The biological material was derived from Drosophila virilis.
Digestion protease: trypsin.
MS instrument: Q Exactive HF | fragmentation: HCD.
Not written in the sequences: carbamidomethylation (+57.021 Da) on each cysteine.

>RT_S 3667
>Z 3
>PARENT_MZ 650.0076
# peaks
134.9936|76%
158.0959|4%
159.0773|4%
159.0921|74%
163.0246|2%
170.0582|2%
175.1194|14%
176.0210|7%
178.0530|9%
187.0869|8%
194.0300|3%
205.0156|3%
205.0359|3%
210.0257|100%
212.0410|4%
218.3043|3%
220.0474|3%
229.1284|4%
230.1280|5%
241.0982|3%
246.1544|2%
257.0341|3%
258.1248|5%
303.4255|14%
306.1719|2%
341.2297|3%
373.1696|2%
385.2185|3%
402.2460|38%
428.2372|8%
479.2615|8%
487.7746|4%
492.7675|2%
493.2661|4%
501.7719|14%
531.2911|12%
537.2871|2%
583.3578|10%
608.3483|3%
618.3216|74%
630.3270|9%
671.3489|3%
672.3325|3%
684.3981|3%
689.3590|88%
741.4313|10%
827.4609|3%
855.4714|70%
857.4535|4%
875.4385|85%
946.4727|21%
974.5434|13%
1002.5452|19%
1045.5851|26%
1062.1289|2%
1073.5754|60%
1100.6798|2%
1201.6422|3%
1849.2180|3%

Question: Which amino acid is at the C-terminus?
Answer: R, that is, arginine.

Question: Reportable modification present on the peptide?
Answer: Nope.

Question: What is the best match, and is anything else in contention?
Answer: ALRLETGNFAWASEGVAR, probability 99%

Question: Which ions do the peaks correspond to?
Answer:
* 689.36 = y7+
* 875.44 = y8+
* 618.32 = y6+
* 159.09 = W immonium
* 855.47 = b8+
* 1073.58 = b10+
* 402.25 = y4+
* 1045.59 = a10+
* 946.47 = y9+
* 1002.55 = b9+
* 175.12 = y1+
* 501.77 = b9++
* 974.54 = a9+
* 531.29 = y5+
* 741.43 = b7+
* 583.36 = b5+
* 630.33 = b11++
* 428.24 = b8++
* 258.12 = int. AW
* 230.13 = int. AW-CO
* 229.13 = y2-NH3+
* 159.08 = int. TG
* 493.27 = b9-NH3++
* 672.33 = y7-NH3+
* 671.35 = y7-H2O+
* 341.23 = b3+
* 684.40 = b6+
* 385.22 = y4-NH3+
* 537.29 = b10++
* 492.77 = b9-H2O++
* 246.15 = y2+
* 373.17 = int. SEGV

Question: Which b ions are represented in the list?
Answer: b3, b5, b6, b7, b8, b9, b10 and b11.

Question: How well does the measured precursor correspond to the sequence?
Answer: The m/z should be 650.0060 in theory, so the error is +2.4 ppm.

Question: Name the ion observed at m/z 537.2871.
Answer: What appears at m/z 537.2871 is b10++, namely the first 10 residues (ALRLETGNFA), charge 2+.

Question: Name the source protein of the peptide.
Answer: 40S ribosomal protein S8 (Dvir\GJ10625, B4M5R4), residues 57 to 74.